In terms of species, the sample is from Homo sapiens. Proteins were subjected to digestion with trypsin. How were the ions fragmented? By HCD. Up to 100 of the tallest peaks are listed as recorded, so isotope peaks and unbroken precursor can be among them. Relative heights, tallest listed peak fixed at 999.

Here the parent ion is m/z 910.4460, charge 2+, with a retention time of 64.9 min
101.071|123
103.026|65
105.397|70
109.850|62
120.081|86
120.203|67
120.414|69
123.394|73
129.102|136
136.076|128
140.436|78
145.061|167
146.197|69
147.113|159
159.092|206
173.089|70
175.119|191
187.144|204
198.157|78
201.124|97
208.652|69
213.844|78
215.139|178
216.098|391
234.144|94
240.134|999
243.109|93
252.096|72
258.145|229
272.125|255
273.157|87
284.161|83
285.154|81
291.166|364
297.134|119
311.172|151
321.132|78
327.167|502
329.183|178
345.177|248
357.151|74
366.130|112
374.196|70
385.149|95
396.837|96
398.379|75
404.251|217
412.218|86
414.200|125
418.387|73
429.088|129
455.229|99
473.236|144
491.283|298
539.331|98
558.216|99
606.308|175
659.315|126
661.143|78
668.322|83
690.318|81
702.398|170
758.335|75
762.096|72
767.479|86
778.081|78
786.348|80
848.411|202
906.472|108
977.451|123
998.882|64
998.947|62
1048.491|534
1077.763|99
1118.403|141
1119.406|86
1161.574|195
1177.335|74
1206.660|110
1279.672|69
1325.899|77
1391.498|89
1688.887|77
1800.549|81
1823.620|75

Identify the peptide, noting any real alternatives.
[Carbamyl]-TLSQWIAENQDSLGSK - high

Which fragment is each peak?
ion	m/z
y(1)	147.113
y(2)	234.144
y(3)	291.166
y(4)	404.251
y(5)	491.283
y(6)	606.308
y(8)	848.411
y(9)	977.451
y(10)	1048.491
y(11)	1161.574
b(1)	145.061
b(2)	258.145
b(3)	345.177
b(4)	473.236
b(5)	659.315
y(1)-H2O	129.102
y(3)-H2O	273.157
b(2)-H2O	240.134
b(3)-H2O	327.167
b(4)-H2O	455.229
int(LS)	201.124
int(SQ)	216.098
int(NQ)	243.109
int(LSQ-H2O)	311.172
int(LSQ)	329.183
Q immonium	101.071
W immonium	159.092

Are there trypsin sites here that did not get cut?
None were missed.

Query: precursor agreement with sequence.
The calculated m/z is 910.4447, so the error is +1.5 ppm.

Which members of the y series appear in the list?
y1, y2, y3, y4, y5, y6, y8, y9, y10 and y11.